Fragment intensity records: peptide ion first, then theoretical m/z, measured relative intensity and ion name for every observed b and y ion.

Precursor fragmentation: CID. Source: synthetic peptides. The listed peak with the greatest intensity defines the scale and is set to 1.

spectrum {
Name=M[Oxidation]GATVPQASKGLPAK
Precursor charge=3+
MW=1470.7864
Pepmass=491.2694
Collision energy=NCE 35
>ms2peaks
147.11=0.01 y(1)
158.10=0.01 y(3)++
205.06=0.26 b(2)
218.15=0.01 y(2)
243.16=0.01 y(5)++
276.10=0.19 b(3)
307.21=0.01 y(6)++
315.20=0.05 y(3)
350.72=0.02 y(7)++
377.15=0.03 b(4)
386.24=0.04 y(8)++
428.29=0.01 y(4)
450.27=0.02 y(9)++
476.22=0.05 b(5)
485.31=0.76 y(5)
498.80=0.86 y(10)++
548.33=0.32 y(11)++
573.27=0.02 b(6)
579.30=0.01 b(12)++
598.85=1.00 y(12)++
613.40=0.12 y(6)
627.83=0.01 b(13)++
634.37=0.45 y(13)++
662.88=0.35 y(14)++
663.35=0.35 b(14)++
700.44=0.02 y(7)
701.33=0.01 b(7)
771.47=0.04 y(8)
772.37=0.02 b(8)
859.40=0.01 b(9)
899.53=0.01 y(9)
996.58=0.03 y(10)
1044.51=0.01 b(11)
1157.60=0.01 b(12)
}

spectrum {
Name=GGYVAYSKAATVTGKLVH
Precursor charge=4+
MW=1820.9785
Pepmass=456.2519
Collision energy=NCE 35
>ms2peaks
156.08=0.02 y(1)
166.11=0.01 y(4)+++
185.12=0.03 y(5)+++
218.80=0.01 y(6)+++
251.83=0.01 y(7)+++
255.15=0.01 y(2)
277.18=0.01 y(5)++
278.11=0.07 b(3)
285.51=0.01 y(8)+++
309.19=0.01 y(9)+++
327.70=0.01 y(6)++
332.87=0.01 y(10)+++
368.23=0.01 y(3)
375.56=0.01 y(11)+++
377.18=0.06 b(4)
377.23=0.06 y(7)++
404.58=0.03 y(12)+++
413.71=0.02 b(8)++
427.76=0.63 y(8)++
448.22=0.02 b(5)
449.23=0.01 b(9)++
458.93=0.01 y(13)+++
463.28=0.02 y(9)++
482.61=0.63 y(14)+++
484.75=0.01 b(10)++
496.32=0.01 y(4)
498.80=0.09 y(10)++
515.63=1.00 y(15)+++
523.29=0.01 b(16)+++
535.27=0.01 b(11)++
553.35=0.02 y(5)
556.31=0.03 b(17)+++
562.84=0.02 y(11)++
569.99=0.83 y(16)+++
584.80=0.01 b(12)++
588.99=0.03 y(17)+++
606.36=0.03 y(12)++
611.28=0.01 b(6)
635.33=0.01 b(13)++
654.39=0.01 y(6)
663.84=0.01 b(14)++
687.89=0.01 y(13)++
698.31=0.01 b(7)
723.41=0.02 y(14)++
753.46=0.01 y(7)
784.43=0.01 b(16)++
826.41=0.01 b(8)
854.48=0.01 y(16)++
854.51=0.01 y(8)
882.99=0.01 y(17)++
897.45=0.01 b(9)
968.48=0.01 b(10)
996.58=0.01 y(10)
1069.53=0.01 b(11)
}

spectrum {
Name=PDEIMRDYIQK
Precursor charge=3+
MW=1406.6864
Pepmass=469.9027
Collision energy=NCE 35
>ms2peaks
147.11=0.03 y(1)
213.09=0.07 b(2)
275.17=0.02 y(2)
276.16=0.01 y(4)++
333.68=0.01 y(5)++
342.13=0.05 b(3)
371.68=0.02 b(6)++
388.26=0.01 y(3)
411.73=0.02 y(6)++
429.19=0.08 b(7)++
455.21=0.02 b(4)
477.25=0.03 y(7)++
510.73=0.08 b(8)++
533.79=0.08 y(8)++
551.32=0.04 y(4)
567.27=0.05 b(9)++
586.25=0.01 b(5)
598.31=0.51 y(9)++
631.30=0.07 b(10)++
655.82=1.00 y(10)++
666.35=0.01 y(5)
742.36=0.01 b(6)
822.45=0.01 y(6)
857.38=0.01 b(7)
953.49=0.01 y(7)
1020.45=0.05 b(8)
1066.57=0.01 y(8)
1133.53=0.04 b(9)
}

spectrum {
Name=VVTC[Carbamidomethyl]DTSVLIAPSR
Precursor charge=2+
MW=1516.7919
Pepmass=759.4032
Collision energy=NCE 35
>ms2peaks
262.15=0.03 y(2)
300.19=0.01 b(3)
359.20=0.40 y(3)
378.24=0.01 y(7)++
430.24=1.00 y(4)
460.22=0.01 b(4)
472.28=0.01 y(9)++
543.32=0.20 y(5)
575.25=0.03 b(5)
656.41=0.26 y(6)
660.33=0.16 y(12)++
676.30=0.03 b(6)
709.87=0.01 y(13)++
755.48=0.01 y(7)
763.33=0.01 b(7)
842.51=0.05 y(8)
862.40=0.10 b(8)
943.56=0.05 y(9)
975.48=0.13 b(9)
1058.58=0.06 y(10)
1088.57=0.46 b(10)
1159.60=0.22 b(11)
1218.61=0.03 y(11)
1256.66=0.01 b(12)
1319.66=0.04 y(12)
1343.69=0.01 b(13)
1418.73=0.01 y(13)
}

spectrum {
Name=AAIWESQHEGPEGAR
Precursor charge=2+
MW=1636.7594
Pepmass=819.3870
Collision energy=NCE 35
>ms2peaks
246.16=0.01 y(2)
256.17=0.03 b(3)
303.18=0.15 y(3)
358.17=0.01 y(7)++
426.70=0.01 y(8)++
432.22=0.02 y(4)
442.24=0.08 b(4)
462.22=0.01 b(8)++
526.74=0.06 b(9)++
529.27=0.23 y(5)
534.25=0.06 y(10)++
555.25=0.01 b(10)++
571.29=0.12 b(5)
586.29=1.00 y(6)
598.77=0.07 y(11)++
658.32=0.06 b(6)
668.30=0.04 b(12)++
691.81=0.80 y(12)++
696.81=0.02 b(13)++
715.34=0.56 y(7)
732.33=0.02 b(14)++
748.35=0.50 y(13)++
783.87=0.11 y(14)++
852.40=0.80 y(8)
923.44=0.31 b(8)
980.45=0.18 y(9)
1052.48=0.66 b(9)
1067.49=0.75 y(10)
1109.50=0.20 b(10)
1196.53=0.34 y(11)
1206.55=0.01 b(11)
1335.60=0.16 b(12)
1382.61=0.19 y(12)
1392.62=0.03 b(13)
1463.66=0.13 b(14)
1495.69=0.01 y(13)
1566.73=0.01 y(14)
}

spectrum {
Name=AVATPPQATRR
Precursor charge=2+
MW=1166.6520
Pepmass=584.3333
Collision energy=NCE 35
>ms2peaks
171.11=0.05 b(2)
175.12=0.06 y(1)
242.15=0.09 b(3)
316.19=0.01 y(5)++
331.22=0.01 y(2)
343.20=0.11 b(4)
364.71=0.10 y(6)++
413.24=1.00 y(7)++
440.25=0.01 b(5)
463.76=0.24 y(8)++
497.28=0.01 b(10)++
499.28=0.25 y(9)++
503.30=0.05 y(4)
537.30=0.01 b(6)
631.36=0.03 y(5)
665.36=0.01 b(7)
728.42=0.09 y(6)
736.40=0.02 b(8)
825.47=0.34 y(7)
837.45=0.01 b(9)
926.52=0.03 y(8)
993.55=0.21 b(10)
997.55=0.04 y(9)
}

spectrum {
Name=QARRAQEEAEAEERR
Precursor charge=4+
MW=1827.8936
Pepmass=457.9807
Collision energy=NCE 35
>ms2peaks
154.09=0.02 y(3)+++
166.11=0.32 y(2)++
175.12=0.15 y(1)
195.12=0.01 b(5)+++
197.11=0.01 y(4)+++
200.10=0.01 b(2)
230.63=1.00 y(3)++
237.81=0.01 b(6)+++
256.66=0.03 b(4)++
280.82=0.01 b(7)+++
287.48=0.02 y(7)+++
292.17=0.01 b(5)++
295.16=0.02 y(4)++
323.83=0.01 b(8)+++
330.49=0.74 y(8)+++
330.67=0.74 y(5)++
331.22=0.32 y(2)
347.51=0.01 b(9)+++
356.20=0.02 b(3)
373.51=0.01 y(9)+++
390.53=0.01 b(10)+++
395.20=0.04 y(6)++
414.21=0.01 b(11)+++
416.19=0.01 y(10)+++
420.73=0.07 b(7)++
430.71=0.23 y(7)++
460.26=0.01 y(3)
485.25=0.21 b(8)++
491.91=0.04 y(12)+++
495.24=0.13 y(8)++
500.23=0.01 b(13)+++
512.31=0.09 b(4)
520.77=0.16 b(9)++
543.94=0.01 y(13)+++
552.27=0.29 b(14)+++
559.76=0.16 y(9)++
567.62=0.04 y(14)+++
583.34=0.01 b(5)
585.29=0.70 b(10)++
589.31=0.01 y(4)
620.81=0.22 b(11)++
623.79=0.03 y(10)++
659.31=0.04 y(11)++
660.34=0.02 y(5)
685.33=0.62 b(12)++
711.40=0.01 b(6)
737.36=0.01 y(12)++
749.85=0.35 b(13)++
789.38=0.01 y(6)
815.41=0.01 y(13)++
827.90=0.01 b(14)++
860.42=0.01 y(7)
1040.52=0.01 b(9)
}

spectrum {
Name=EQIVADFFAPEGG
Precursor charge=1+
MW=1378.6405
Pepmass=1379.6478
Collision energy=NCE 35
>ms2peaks
430.19=0.01 y(5)
470.26=0.01 b(4)
541.30=0.01 b(5)
577.26=0.01 y(6)
656.33=0.01 b(6)
724.33=0.03 y(7)
803.39=0.06 b(7)
839.36=0.03 y(8)
910.39=0.05 y(9)
950.46=0.23 b(8)
1009.46=0.03 y(10)
1021.50=1.00 b(9)
1122.55=0.01 y(11)
1247.59=0.05 b(11)
1304.62=0.06 b(12)
}

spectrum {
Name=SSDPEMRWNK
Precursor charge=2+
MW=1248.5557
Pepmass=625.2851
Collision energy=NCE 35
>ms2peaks
175.07=0.01 b(2)
261.16=0.01 y(2)
290.10=0.01 b(3)
367.69=0.01 y(5)++
387.15=0.01 b(4)
402.17=0.01 b(7)++
432.21=0.01 y(6)++
447.24=0.02 y(3)
480.74=1.00 y(7)++
495.21=0.01 b(8)++
516.19=0.02 b(5)
538.25=0.09 y(8)++
552.23=0.03 b(9)++
581.77=0.03 y(9)++
603.34=0.05 y(4)
647.23=0.01 b(6)
734.38=0.06 y(5)
803.34=0.02 b(7)
863.42=0.02 y(6)
960.47=0.08 y(7)
989.41=0.02 b(8)
1075.50=0.01 y(8)
1103.46=0.04 b(9)
1162.53=0.01 y(9)
}

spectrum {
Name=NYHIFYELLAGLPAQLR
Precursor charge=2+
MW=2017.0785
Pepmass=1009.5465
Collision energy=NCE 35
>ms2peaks
288.20=0.01 y(2)
413.25=0.01 y(8)++
415.17=0.08 b(3)
416.26=0.04 y(3)
487.30=0.02 y(4)
526.33=0.01 y(10)++
528.26=0.12 b(4)
584.35=0.98 y(5)
597.30=0.01 b(9)++
661.33=0.01 b(11)++
672.39=0.01 y(12)++
675.32=0.09 b(5)
697.44=0.24 y(6)
717.87=0.01 b(12)++
754.46=1.00 y(7)
766.40=0.01 b(13)++
802.46=0.02 y(14)++
825.49=0.64 y(8)
838.39=0.12 b(6)
865.95=0.04 b(15)++
870.99=0.22 y(15)++
938.58=0.27 y(9)
952.53=0.02 y(16)++
967.43=0.17 b(7)
1051.66=0.16 y(10)
1080.51=0.29 b(8)
1180.70=0.15 y(11)
1193.60=0.45 b(9)
1264.64=0.64 b(10)
1321.66=0.29 b(11)
1343.77=0.15 y(12)
1434.74=0.39 b(12)
1490.84=0.26 y(13)
1531.79=0.01 b(13)
1602.83=0.01 b(14)
1603.92=0.08 y(14)
1730.89=0.02 b(15)
1740.98=0.01 y(15)
1843.97=0.02 b(16)
}

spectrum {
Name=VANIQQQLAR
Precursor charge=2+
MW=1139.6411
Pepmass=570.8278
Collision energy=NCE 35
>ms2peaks
171.11=0.02 b(2)
175.12=0.07 y(1)
246.16=0.19 y(2)
285.16=0.23 b(3)
308.18=0.01 y(5)++
359.24=0.18 y(3)
372.21=0.04 y(6)++
398.24=0.24 b(4)
428.75=0.02 y(7)++
485.78=0.60 y(8)++
487.30=0.24 y(4)
521.29=0.16 y(9)++
526.30=0.16 b(5)
615.36=0.51 y(5)
654.36=0.08 b(6)
743.42=1.00 y(6)
782.42=0.08 b(7)
856.50=0.23 y(7)
895.50=0.13 b(8)
966.54=0.14 b(9)
970.54=0.17 y(8)
1041.58=0.02 y(9)
}

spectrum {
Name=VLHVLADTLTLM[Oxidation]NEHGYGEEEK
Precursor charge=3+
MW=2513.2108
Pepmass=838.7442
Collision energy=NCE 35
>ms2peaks
276.16=0.02 y(2)
281.69=0.01 b(5)++
296.13=0.01 y(5)++
317.21=0.01 b(6)++
350.22=0.22 b(3)
405.20=0.01 y(3)
406.18=0.01 y(7)++
425.25=0.01 b(8)++
449.29=0.13 b(4)
474.71=0.03 y(8)++
532.31=0.01 b(10)++
534.24=0.06 y(4)
562.37=0.12 b(5)
591.26=0.04 y(5)
596.25=0.01 y(10)++
633.41=0.07 b(6)
662.37=0.01 b(12)++
669.77=0.02 y(11)++
719.39=0.01 b(13)++
726.31=0.04 y(12)++
748.44=0.03 b(7)
754.33=0.04 y(6)
776.83=0.07 y(13)++
783.91=0.03 b(14)++
811.35=0.15 y(7)
833.37=0.01 y(14)++
849.48=0.02 b(8)
852.44=0.03 b(15)++
880.95=0.01 b(16)++
883.90=0.09 y(15)++
941.41=0.25 y(16)++
948.41=0.04 y(8)
962.49=0.05 b(17)++
962.57=0.05 b(9)
976.93=0.61 y(17)++
991.00=0.02 b(18)++
1033.47=1.00 y(18)++
1055.52=0.03 b(19)++
1063.61=0.02 b(10)
1077.45=0.02 y(9)
1083.01=0.60 y(19)++
1120.04=0.06 b(20)++
1151.54=0.19 y(20)++
1176.70=0.02 b(11)
1191.49=0.03 y(10)
1208.08=0.01 y(21)++
1323.73=0.01 b(12)
1338.53=0.02 y(11)
1437.78=0.01 b(13)
1451.61=0.01 y(12)
1552.66=0.02 y(13)
1952.85=0.01 y(17)
}

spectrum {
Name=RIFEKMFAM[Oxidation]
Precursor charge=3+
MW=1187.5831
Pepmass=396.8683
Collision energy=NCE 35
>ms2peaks
166.05=0.31 y(1)
209.13=0.01 b(3)++
237.09=0.12 y(2)
270.19=0.07 b(2)
273.66=0.02 b(4)++
322.15=0.02 y(5)++
337.70=0.03 b(5)++
384.16=0.08 y(3)
386.67=0.01 y(6)++
403.22=0.02 b(6)++
417.26=0.09 b(3)
460.21=0.01 y(7)++
476.76=0.28 b(7)++
512.28=1.00 b(8)++
515.20=0.04 y(4)
546.30=0.15 b(4)
643.29=0.05 y(5)
674.40=0.01 b(5)
772.34=0.01 y(6)
805.44=0.01 b(6)
}